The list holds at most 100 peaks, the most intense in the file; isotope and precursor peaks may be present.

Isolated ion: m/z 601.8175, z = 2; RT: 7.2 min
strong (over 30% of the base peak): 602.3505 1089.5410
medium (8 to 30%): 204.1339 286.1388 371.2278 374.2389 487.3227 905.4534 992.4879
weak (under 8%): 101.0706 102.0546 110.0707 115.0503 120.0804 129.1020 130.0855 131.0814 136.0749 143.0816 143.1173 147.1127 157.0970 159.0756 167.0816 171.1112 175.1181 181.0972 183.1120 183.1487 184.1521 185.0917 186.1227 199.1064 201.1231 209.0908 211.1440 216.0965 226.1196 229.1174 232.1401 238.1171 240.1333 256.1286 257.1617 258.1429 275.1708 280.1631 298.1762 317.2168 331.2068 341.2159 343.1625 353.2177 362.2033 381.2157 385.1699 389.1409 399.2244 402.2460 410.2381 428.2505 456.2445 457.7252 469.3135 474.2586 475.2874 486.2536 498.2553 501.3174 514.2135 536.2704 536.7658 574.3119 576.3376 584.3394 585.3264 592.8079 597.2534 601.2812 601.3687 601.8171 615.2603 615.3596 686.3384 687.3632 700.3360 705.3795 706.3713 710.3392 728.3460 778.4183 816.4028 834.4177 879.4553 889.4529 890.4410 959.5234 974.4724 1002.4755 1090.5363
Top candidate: LPSAEETLSQK 99%
Modifications: none | Theoretical neutral mass: 1201.6190 Da | Precursor error: +1.2 ppm | Intensity explained: 40% | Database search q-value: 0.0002 | Observed mass: 1201.620 Da | Stretches of unproven order: none
Assigned peaks: y10 at 1089.54; y9 at 992.49; y8 at 905.45; y7 at 834.42; y1-H2O at 129.10; y3 at 362.20; a2 at 183.15; y6 at 705.38; precursor 2+ at 601.82; internal PS at 185.09; b2 at 211.14; y1 at 147.11; y5 at 576.34; internal PS-CO at 157.10; y9-H2O at 974.47; y10 M+1 at 1090.54; internal PSAE at 385.17; internal LS at 201.12; internal PSA at 256.13; y2-NH3 at 258.14; y4 at 475.29; internal PSA-H2O at 238.12; y2 at 275.17; y10-H2O 2+ at 536.27; internal LS-H2O at 183.11; internal PSAEET at 615.26; y1-NH3 at 130.09; internal PSAEE at 514.21; b7 at 728.35; internal PS-H2O at 167.08; Imm-E at 102.05; y2-H2O at 257.16; b7-H2O at 710.34; internal SA-CO at 131.08; b3 at 298.18; internal SA at 159.08; precursor-H2O 2+ at 592.81; b3-H2O at 280.16; internal SQ at 216.10; Imm-Q at 101.07; y6-H2O at 687.36; y7-H2O at 816.40; a2 M+1 at 184.15; b5 at 498.26

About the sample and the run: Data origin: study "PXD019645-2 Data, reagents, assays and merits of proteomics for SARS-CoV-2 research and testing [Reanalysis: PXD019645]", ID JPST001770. Digest: trypsin. Instrument of acquisition: Orbitrap Fusion Lumos.